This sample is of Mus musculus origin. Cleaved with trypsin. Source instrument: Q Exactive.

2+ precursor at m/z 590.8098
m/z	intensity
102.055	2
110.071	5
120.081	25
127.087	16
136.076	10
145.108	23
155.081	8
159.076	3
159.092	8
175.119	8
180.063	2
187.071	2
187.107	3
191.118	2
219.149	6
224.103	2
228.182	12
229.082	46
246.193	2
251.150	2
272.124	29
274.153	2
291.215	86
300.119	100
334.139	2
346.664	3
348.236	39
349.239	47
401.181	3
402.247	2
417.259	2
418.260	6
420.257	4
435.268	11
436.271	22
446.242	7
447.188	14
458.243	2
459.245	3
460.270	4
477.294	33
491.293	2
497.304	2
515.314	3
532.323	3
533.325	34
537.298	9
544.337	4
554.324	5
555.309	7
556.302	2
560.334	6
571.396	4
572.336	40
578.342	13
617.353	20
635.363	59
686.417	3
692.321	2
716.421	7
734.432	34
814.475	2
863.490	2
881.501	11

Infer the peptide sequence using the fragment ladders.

The neutral mass calculated from the precursor m/z 590.8098 and charge 2+ is 1179.605 Da.

y ions, from the C-terminus, starting at water plus a proton (19.018):
y1 291.215: +272.197 = K(+144.10)
y2 477.294: +186.079 = W
y3 578.342: +101.048 = T
y4 635.363: +57.021 = G
y5 734.432: +99.069 = V
y6 881.501: +147.069 = F
Whole peptide (MH+) minus the last y ion: 299.11 = a stretch of undetermined residues

Here is the b series, read from the N-terminus and starting from a proton (1.007):
b2 229.082: +228.075 = a gap (could be M + P, or N + N, in either order)
b3 300.119: +71.037 = A
b4 447.188: +147.069 = F

So far the sequence reads <228.075>AFVGTWK[+144.1021], with masses in place of the unread parts.

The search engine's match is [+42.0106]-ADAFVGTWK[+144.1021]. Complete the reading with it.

228.075 = [+42.0106]-AD (calculated 228.075)
Peptide mass: 1179.605 Da (calculated).

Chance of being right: 0.99
Assigned peaks:
* 300.12 = b3+
* 291.22 = y1+
* 635.36 = y4+
* 229.08 = b2+
* 734.43 = y5+
* 477.29 = y2+
* 272.12 = a3+
* 120.08 = Imm-F
* 145.11 = whole tag
* 617.35 = y4-H2O+
* 447.19 = b4+
* 578.34 = y3+
* 881.50 = y6+
* 159.09 = Imm-W
* 716.42 = y5-H2O+
* 560.33 = y3-H2O+
* 460.27 = y2-NH3+
* 159.08 = int GT
* 863.49 = y6-H2O+
* 187.07 = int DA
* 334.14 = int DAF